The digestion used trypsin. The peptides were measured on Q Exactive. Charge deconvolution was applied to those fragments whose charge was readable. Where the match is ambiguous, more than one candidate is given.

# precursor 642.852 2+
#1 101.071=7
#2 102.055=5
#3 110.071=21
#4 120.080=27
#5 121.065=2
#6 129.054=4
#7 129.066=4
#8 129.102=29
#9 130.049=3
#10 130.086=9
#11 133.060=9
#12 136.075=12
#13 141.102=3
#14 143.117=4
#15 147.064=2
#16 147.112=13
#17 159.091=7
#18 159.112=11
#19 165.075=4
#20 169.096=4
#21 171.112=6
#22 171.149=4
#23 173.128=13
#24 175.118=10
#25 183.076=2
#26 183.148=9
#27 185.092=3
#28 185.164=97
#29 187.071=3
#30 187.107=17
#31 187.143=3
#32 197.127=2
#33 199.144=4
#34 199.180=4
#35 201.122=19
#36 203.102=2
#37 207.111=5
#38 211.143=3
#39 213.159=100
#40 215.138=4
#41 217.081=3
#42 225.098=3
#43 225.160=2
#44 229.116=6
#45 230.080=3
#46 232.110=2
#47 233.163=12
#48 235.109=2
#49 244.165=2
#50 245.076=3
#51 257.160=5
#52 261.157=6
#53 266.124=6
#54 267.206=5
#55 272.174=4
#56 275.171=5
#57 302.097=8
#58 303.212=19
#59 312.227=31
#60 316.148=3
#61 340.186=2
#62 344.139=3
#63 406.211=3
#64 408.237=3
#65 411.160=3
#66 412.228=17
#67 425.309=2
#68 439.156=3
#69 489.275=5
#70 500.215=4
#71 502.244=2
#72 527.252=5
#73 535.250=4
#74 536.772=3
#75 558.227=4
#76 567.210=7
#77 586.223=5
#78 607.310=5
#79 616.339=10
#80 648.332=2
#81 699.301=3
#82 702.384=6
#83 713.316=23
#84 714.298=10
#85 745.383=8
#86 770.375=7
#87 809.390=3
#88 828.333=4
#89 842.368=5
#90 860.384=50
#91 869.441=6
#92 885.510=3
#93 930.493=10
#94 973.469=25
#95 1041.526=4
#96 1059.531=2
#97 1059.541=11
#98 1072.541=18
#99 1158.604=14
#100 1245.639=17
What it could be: {"LVVLFGEDHQK": "very high, 99%"}
Modifications: none; Formula: C59H93N15O17; Theoretical neutral mass: 1283.6874 Da; Share of listed intensity explained: 58%; Backbone bonds with an ion: 8 of 10; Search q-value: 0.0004; Measured neutral mass: 1283.689 Da; Residues whose order the peaks leave open: L1-V2, G6-E7
Peak identities: b2 = 213.16; a2 = 185.16; y7 = 860.38; b3 = 312.23; y1-H2O = 129.10; imm. F = 120.08; y8 = 973.47; y6 = 713.32; imm. H = 110.07; y9 = 1072.54; y3 = 412.23; y1 = 147.11; internal-LF-CO = 233.16; y1-NH3 = 130.09; internal-GED = 302.10; imm. Q = 101.07; internal-HQ = 266.12; internal-LF = 261.16; imm. E = 102.06; y4 = 527.25; y7-H2O = 842.37; y2-H2O = 257.16; y2 = 275.17; internal-VV = 199.14; internal-VV-CO = 171.15; internal-GEDH = 439.16; y9++ = 536.77; internal-ED = 245.08; internal-ED-CO = 217.08; internal-GE = 187.07; b4 = 425.31